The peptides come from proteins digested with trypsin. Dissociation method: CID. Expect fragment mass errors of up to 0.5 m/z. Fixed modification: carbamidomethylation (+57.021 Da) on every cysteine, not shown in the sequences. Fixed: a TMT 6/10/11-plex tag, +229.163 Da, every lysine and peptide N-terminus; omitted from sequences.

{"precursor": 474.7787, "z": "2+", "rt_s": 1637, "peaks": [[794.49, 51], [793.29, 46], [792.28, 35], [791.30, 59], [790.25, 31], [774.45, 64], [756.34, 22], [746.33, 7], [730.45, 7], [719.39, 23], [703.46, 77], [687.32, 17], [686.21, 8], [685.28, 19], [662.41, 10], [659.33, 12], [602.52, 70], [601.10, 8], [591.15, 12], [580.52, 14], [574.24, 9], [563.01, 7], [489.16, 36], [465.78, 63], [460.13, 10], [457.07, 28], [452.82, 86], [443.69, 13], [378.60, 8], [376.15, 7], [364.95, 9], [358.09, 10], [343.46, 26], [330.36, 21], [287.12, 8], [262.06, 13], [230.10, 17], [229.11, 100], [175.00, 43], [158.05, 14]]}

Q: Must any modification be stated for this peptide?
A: Negative.

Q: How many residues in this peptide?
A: Residues: 7.

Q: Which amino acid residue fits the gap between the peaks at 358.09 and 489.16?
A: gap=131.07; residue=methionine (M); residue mass=131.04

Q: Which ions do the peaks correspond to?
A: 175.00 (y1+ +R), 460.13 (y4+ +LTA), 591.15 (y5+ +M), 662.41 (y6+ +A), 287.12 (b1+ +G), 358.09 (b2+ +A), 489.16 (b3+ +M), 602.52 (b4+ +L), 703.46 (b5+ +T), 774.45 (b6+ +A), 158.05 (y1-NH3+), 685.28 (b5-H2O+), 756.34 (b6-H2O+), 330.36 (a2+), 746.33 (a6+), 574.24 (y5-NH3+ or a4+), 465.78 (precursor-H2O++), 686.21 (b5-H2O+ isotope)

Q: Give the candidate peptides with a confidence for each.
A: GAMLTAR (near certain)

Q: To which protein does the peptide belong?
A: Intercellular adhesion molecule 5 (Icam5, Q60625, Mus musculus), residues 178 to 184.

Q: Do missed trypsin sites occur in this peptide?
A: None present.

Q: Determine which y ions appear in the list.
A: y1, y4, y5 and y6.

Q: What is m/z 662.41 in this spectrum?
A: Peak m/z 662.41 -> y6+: the last 6 residues (AMLTAR), charge 1+.